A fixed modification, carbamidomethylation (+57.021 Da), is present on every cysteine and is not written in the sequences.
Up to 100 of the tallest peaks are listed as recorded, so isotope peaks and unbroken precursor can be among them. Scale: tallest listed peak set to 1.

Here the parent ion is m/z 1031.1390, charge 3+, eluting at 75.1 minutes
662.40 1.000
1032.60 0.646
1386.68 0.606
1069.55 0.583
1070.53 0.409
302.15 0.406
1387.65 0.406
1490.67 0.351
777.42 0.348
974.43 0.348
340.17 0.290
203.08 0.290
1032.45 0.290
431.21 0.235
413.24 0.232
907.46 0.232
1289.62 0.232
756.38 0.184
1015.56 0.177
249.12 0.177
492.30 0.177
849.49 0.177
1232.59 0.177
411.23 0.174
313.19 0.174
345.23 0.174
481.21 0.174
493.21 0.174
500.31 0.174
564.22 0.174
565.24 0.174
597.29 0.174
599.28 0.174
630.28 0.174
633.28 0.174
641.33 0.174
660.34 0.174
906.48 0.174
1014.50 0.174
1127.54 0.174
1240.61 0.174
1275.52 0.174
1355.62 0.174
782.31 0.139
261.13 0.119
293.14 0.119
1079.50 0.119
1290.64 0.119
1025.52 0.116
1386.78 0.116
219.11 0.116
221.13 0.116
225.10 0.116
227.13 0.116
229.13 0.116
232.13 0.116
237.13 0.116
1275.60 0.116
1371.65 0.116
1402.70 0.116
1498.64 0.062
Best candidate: TFADEPLEAGMIVSDEPGYYEDGLFGIR - 0.90
Chemical formula: C139H203N31O47S
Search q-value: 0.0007
Neutral mass: 3090.395 Da
Peak annotations:
- 345.23: y(3)
- 662.40: y(6)
- 777.42: y(7)
- 906.48: y(8)
- 1069.55: y(9)
- 1232.59: y(10)
- 1289.62: y(11)
- 1386.68: y(12)
- 249.12: b(2)
- 564.22: b(5)
- 974.43: b(9)
- 1275.60: b(12)
- 302.15: b(3)-H2O
- 221.13: a(2)
- 599.28: internal PLEAGM

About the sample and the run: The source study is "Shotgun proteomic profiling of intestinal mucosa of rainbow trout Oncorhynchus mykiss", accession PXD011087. The sample was taken from Oncorhynchus mykiss. Rainbow trout were bath-exposed to Yersinia ruckeri biotype 1 (CSF007-82) or biotype 2 (A7959-11), or mock-exposed to sterile broth, and the posterior intestinal mucosa was sampled to profile proteome changes. Pools of three fish form three biological replicates per group; these runs are the information-dependent acquisition runs at 3 days post exposure. Digestion of the proteins employed trypsin. Spectrometer: TripleTOF 5600.